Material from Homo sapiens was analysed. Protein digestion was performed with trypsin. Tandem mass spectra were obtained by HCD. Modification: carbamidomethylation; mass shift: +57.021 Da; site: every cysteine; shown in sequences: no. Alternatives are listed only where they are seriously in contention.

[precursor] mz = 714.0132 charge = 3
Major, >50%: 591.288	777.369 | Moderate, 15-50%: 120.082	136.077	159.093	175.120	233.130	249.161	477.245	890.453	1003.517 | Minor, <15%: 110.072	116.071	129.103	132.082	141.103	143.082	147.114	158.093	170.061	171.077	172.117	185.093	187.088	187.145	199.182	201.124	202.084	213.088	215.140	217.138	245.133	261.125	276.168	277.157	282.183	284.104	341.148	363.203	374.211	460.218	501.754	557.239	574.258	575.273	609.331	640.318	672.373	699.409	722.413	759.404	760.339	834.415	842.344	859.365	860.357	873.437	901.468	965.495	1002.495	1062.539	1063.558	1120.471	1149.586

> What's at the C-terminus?
R = arginine.

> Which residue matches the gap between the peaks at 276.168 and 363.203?
A gap of 87.035 fits serine (S), residue mass 87.032.

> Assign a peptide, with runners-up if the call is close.
MLNSNTESPYLIWNNSTR
Estimated confidence: confident, 99%

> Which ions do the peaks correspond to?
136.077 Y immonium, 158.093 y1-17, 159.093 W immonium, 175.120 y1, 185.093 SP internal, 202.084 NS internal, 217.138 a2, 233.130 PY-28 internal, 245.133 b2, 249.161 YL-28 internal, 261.125 PY internal, 276.168 y2, 277.157 YL internal, 363.203 y3, 374.211 PYL internal, 460.218 y4-17, 477.245 y4, 574.258 y5-17, 591.288 y5, 760.339 y6-17, 777.369 y6, 859.365 b8-18, 860.357 b8-17, 890.453 y7, 1120.471 b10-17, 1149.586 y9-17

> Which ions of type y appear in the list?
y1, y2, y3, y4, y5, y6 and y7.

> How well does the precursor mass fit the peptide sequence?
The calculated m/z comes out at 714.0091, for an error of +5.7 ppm.

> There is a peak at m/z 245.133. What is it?
At m/z 245.133 the ion is b2, which denotes the first 2 residues (ML), charge 1+.

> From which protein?
DnaJ homolog subfamily C member 13 (DNAJC13, O75165), residues 1632 to 1649.